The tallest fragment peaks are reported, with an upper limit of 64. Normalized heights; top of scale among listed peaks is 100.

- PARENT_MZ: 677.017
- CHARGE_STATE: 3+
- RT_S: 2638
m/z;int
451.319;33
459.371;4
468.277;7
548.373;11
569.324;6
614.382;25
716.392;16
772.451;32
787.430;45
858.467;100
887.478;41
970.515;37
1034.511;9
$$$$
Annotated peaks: 451.319 [y1]; 468.277 [b1]; 569.324 [b2]; 614.382 [y2]; 716.392 [b3]; 772.451 [y4]; 787.430 [b4]; 858.467 [b5]; 887.478 [y5]; 970.515 [y6-CH4SO]; 1034.511 [y6]
Top hit: [TMTpro]-YTFAAHM[Oxidation]DGTYK[TMTpro]
Chance of being right: 99%
Modified residues: a TMTpro tag on the N-terminus, oxidation on M7 and a TMTpro tag on K12
Molecular formula: C80[13C]14H139N17[15N]4O26S
Calculated monoisotopic mass: 2028.0272 Da
Explained intensity: 96%
Cleavages seen: 10 of 11
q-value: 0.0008
From protein: Transmembrane emp24 domain-containing protein 2 (TMED2, Q15363)
Position in protein: 80-91
Residues the ladder does not order: G9-T10

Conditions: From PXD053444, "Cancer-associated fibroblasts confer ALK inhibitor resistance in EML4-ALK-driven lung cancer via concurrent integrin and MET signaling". Source species: Homo sapiens. Sample details: run type: fraction series; extract: whole proteome (no phospho-enrichment); tmt channels: vehicle (DMSO) or ALK inhibitor (AL1), monoculture or coculture with fibroblasts, 4 replicates each; fraction: 18. The proteins were cleaved with trypsin. MS/MS acquired on Q Exactive.